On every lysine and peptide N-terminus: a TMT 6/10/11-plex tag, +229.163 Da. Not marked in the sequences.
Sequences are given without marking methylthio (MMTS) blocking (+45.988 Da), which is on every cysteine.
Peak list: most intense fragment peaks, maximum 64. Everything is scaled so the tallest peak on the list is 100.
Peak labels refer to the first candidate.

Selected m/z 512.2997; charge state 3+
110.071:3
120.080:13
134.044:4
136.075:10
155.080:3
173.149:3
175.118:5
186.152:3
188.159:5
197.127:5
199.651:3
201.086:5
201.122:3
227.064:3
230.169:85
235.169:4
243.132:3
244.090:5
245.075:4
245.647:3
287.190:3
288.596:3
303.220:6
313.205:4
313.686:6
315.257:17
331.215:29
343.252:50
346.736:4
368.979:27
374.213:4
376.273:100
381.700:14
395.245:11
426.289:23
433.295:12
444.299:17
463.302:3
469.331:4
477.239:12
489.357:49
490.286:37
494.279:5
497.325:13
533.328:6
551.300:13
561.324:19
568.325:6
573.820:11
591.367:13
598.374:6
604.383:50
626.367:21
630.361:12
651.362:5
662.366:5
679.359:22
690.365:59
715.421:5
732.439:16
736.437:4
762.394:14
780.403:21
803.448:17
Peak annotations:
| m/z | ion |
|---|---|
| 376.273 | y1 +K |
| 489.357 | y2 +L |
| 604.383 | y3 +D |
| 732.439 | y4 +Q |
| 343.252 | b1 +L |
| 490.286 | b2 +M(ox) |
| 561.324 | b3 +A |
| 690.365 | b4 +E |
| 803.448 | b5 +I |
| 715.421 | y4-NH3 |
| 426.289 | b2-CH4SO |
| 497.325 | b3-CH4SO |
| 626.367 | b4-CH4SO |
| 315.257 | a1 |
| 533.328 | a3 |
| 662.366 | a4 |
| 201.086 | AE internal |
| 243.132 | EI internal |
| 244.090 | QD internal |
| 230.169 | whole tag |
Suggested sequence: LM(ox)AEIQDLK - confident
Mods: oxidation on M2
Elemental formula: C62[13C]8H121N13[15N]2O20S
Theoretical neutral mass: 1533.8842 Da
Explained intensity: 61%
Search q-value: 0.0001
Neutral mass: 1533.877 Da
Stretches of unproven order: none

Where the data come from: The study covers Mus musculus and Rattus norvegicus. Digestion: trypsin. The data come from Q Exactive HF.